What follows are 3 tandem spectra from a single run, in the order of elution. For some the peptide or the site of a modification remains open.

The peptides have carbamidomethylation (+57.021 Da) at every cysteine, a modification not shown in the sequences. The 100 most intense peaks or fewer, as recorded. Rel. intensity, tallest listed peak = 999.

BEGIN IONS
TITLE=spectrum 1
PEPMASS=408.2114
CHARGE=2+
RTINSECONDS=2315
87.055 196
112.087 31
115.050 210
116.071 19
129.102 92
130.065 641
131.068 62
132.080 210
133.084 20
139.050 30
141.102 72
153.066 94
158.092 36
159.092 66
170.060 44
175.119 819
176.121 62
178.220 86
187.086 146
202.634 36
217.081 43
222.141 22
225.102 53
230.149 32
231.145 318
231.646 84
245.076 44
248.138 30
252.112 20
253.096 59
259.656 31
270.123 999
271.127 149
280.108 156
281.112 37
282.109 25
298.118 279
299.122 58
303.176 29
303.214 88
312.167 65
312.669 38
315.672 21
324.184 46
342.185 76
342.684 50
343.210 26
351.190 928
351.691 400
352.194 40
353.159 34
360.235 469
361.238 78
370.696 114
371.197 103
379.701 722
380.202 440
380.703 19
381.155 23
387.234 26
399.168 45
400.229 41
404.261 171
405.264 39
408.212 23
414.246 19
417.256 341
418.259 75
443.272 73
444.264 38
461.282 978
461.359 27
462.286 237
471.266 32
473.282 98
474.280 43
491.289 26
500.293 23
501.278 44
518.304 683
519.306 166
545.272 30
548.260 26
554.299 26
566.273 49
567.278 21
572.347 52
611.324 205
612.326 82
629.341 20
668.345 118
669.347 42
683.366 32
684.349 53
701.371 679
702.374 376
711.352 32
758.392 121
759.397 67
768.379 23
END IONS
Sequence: no peptide assigned

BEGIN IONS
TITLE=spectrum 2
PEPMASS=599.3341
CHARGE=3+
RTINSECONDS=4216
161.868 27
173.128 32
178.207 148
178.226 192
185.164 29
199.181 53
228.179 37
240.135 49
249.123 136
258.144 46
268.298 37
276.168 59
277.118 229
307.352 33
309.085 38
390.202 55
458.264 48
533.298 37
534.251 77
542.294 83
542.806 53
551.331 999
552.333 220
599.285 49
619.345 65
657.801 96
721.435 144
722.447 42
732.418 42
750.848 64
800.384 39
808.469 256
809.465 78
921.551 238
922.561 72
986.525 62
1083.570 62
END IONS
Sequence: none found

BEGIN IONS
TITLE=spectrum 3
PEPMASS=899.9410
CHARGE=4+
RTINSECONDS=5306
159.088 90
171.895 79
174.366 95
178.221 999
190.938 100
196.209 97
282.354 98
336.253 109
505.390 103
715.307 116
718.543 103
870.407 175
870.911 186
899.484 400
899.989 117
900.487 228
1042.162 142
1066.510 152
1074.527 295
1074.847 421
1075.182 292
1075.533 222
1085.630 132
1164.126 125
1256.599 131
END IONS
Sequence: not identified

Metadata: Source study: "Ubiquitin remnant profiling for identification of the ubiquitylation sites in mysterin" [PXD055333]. The sample comes from Homo sapiens. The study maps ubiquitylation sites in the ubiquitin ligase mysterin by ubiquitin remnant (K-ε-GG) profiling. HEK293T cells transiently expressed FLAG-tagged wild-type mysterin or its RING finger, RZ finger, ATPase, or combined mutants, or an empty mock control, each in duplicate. The peptides result from digestion with trypsin. Mass spectrometer: Orbitrap Fusion Lumos. Fragmentation method: HCD.